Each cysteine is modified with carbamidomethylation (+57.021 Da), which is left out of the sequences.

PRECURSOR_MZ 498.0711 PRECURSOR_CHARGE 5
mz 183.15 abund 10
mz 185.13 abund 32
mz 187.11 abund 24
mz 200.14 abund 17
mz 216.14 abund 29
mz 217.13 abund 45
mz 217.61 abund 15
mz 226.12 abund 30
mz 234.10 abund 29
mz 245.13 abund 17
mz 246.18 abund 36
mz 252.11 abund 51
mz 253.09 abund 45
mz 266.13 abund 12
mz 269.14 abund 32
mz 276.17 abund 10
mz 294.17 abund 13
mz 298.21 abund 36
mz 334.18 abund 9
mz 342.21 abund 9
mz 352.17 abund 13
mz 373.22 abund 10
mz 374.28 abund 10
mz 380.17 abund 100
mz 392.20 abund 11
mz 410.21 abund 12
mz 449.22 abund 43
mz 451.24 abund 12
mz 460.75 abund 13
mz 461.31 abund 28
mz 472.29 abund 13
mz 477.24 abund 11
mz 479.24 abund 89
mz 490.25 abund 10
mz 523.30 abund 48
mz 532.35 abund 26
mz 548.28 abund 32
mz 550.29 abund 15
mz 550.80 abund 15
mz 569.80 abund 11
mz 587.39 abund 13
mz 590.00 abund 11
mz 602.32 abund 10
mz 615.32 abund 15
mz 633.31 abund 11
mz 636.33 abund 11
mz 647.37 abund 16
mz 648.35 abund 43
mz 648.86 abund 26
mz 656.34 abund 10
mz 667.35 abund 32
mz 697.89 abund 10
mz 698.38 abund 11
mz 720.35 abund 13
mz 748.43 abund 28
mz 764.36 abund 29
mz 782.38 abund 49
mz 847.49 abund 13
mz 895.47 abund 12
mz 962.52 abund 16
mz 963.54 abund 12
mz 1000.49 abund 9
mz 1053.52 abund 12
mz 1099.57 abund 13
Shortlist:
* GGHQVPGSPFKVPVHDVTDASKVK (prob. 99%)
Molecular formula: C111H176N32O33 | Theoretical neutral mass: 2485.3078 Da | Precursor mass error: +4.6 ppm | Share of listed intensity explained: 49% | From protein: Filamin-A (FLNA, P21333) | Location: 1429-1452 | Stretches of unproven order: G1-H3, P6-G7, P9-K11, P13-V14, V23-K24
Matched peaks:
246.18	y2
374.28	y3
461.31	y4
532.35	y5
647.37	y6
748.43	y7
847.49	y8
962.52	y9
1099.57	y10
550.29	y10++
648.35	y12++
697.89	y13++
252.11	b3
380.17	b4
479.24	b5
633.31	b7
720.35	b8
234.10	b3-H2O
352.17	b8-NH3++
636.33	b13-NH3++
451.24	a5
373.22	int. PFK
449.22	int. PVHD
472.29	int. PFKV
548.28	int. PVHDV
550.80	y10++ iso1
698.38	y13++ iso1

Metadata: Source organism: Homo sapiens. Experimental condition: material: cultured colon cancer cells; method: Q Exactive LC-MS/MS. The fragmentation method was HCD.